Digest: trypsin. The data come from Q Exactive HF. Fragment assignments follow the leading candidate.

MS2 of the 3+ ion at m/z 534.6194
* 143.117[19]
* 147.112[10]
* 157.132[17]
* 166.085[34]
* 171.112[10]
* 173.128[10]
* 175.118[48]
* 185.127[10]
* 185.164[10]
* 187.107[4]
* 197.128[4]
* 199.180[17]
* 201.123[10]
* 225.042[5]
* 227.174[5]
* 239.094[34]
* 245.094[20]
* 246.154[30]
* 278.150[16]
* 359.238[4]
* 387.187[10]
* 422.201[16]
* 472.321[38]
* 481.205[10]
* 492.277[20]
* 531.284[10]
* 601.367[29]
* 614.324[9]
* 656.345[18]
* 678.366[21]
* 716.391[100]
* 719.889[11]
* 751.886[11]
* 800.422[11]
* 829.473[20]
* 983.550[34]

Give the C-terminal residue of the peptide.
Arginine [R].

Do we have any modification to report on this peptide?
Yes. Modification list: oxidation on M2 and oxidation on M5.

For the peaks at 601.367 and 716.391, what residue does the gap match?
The difference is 115.024, which corresponds to aspartate (D), residue mass 115.027.

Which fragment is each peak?
143.12,int. GL-CO
157.13,int. LA-CO
171.11,int. GL
175.12,y1
185.13,int. LA
199.18,int. LL-CO
227.17,int. LL
245.09,int. PM(ox)
246.15,y2
359.24,y3
387.19,b7++
472.32,y4
492.28,y9++
601.37,y5
614.32,y11++
678.37,y12++
716.39,y6
719.89,y13-CH4SO++
751.89,y13++
829.47,y7
983.55,y9

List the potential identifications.
VM(ox)KPM(ox)PGLDELLAR
Conf.: 0.99
Also possible: nothing close